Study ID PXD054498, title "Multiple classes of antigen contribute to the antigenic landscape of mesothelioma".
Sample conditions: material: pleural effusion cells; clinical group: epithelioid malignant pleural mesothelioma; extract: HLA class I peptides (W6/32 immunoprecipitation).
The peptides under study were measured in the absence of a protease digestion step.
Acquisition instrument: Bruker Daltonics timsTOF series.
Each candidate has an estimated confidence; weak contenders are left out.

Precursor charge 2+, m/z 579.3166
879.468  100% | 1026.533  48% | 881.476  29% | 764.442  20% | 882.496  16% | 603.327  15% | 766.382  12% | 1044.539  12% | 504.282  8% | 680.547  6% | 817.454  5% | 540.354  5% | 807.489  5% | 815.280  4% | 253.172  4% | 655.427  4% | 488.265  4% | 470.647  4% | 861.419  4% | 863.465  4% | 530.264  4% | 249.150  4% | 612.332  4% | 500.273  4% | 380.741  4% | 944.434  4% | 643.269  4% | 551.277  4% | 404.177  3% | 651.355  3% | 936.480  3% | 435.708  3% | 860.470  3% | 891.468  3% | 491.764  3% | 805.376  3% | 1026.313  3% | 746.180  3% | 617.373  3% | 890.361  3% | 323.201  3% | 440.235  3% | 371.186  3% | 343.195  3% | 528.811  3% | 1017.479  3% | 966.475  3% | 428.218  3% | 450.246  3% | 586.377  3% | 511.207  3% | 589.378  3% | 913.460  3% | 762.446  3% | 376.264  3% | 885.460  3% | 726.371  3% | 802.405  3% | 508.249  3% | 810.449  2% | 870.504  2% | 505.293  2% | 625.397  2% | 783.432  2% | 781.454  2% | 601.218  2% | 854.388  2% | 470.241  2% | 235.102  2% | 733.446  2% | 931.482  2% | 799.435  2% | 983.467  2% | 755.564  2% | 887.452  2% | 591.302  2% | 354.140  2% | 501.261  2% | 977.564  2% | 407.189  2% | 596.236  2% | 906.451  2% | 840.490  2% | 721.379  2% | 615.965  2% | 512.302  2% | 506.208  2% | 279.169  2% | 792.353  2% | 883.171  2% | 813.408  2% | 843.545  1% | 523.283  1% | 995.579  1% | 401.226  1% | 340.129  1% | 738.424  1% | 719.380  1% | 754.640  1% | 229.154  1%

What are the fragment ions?
y_2+ +FL at 279.169; y_6+ at 810.449; y_7+ +A at 881.476; y_8+ +Y at 1044.539; b_4+ at 504.282; b_5+ +L at 617.373; b_6+ +F at 764.442; b_7+ +D at 879.468; b_7++ at 440.235; b_8+ +F at 1026.533; y_7-H2O+ at 863.465; a_5+ at 589.378; internal YA at 235.102; b_4+ isotope at 505.293

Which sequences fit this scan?
LYARLFDFL
Probability correct: 0.99

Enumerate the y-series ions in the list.
y2, y6, y7 and y8.

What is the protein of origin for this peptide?
Unconventional myosin-If (MYO1F, O00160), residues 357 to 365.

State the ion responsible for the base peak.
Peak m/z 879.468 -> b_7+: the first 7 residues (LYARLFD), charge 1+.